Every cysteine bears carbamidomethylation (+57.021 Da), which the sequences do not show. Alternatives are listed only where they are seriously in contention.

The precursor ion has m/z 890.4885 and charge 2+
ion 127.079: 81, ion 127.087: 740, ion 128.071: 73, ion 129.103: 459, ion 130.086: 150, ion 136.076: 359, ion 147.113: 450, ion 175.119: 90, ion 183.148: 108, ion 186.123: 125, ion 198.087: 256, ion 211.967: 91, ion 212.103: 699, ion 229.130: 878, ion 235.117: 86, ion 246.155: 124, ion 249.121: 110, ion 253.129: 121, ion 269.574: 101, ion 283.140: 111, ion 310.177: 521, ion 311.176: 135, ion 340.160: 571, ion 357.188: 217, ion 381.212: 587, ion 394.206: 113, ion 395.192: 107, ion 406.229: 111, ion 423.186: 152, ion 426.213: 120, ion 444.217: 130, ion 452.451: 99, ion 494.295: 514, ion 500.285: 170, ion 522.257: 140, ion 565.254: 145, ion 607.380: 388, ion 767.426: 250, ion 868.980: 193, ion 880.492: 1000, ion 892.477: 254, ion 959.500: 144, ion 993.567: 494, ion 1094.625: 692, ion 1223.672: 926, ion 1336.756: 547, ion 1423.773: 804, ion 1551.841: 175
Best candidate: (+43.01)-GKQSLETICLLLAYK - 0.99
Elemental formula: C79H134N20O24S
Monoisotopic mass: 1778.9601 Da
Precursor neutral mass: 1778.962 Da
Order not shown by the fragments: G1-K2, C9-L10
Ion assignments: 147.113 y1, 310.177 y2, 381.212 y3, 494.295 y4, 607.380 y5, 880.492 y7, 993.567 y8, 1094.625 y9, 1223.672 y10, 1336.756 y11, 1423.773 y12, 1551.841 y13, 229.130 b2, 357.188 b3, 444.217 b4, 394.206 b7(2+), 129.103 y1-18, 130.086 y1-17, 767.426 y13-18(2+), 212.103 b2-17, 340.160 b3-17, 426.213 b4-18, 500.285 int. ICLL, 136.076 immonium Y

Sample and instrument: The sample is from Homo sapiens. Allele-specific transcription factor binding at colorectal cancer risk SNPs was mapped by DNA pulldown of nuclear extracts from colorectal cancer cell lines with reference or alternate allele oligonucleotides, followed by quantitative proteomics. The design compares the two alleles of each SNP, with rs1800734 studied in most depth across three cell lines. Experimental condition: strain: LoVo. Protease: trypsin. The technique used to fragment the peptides was HCD.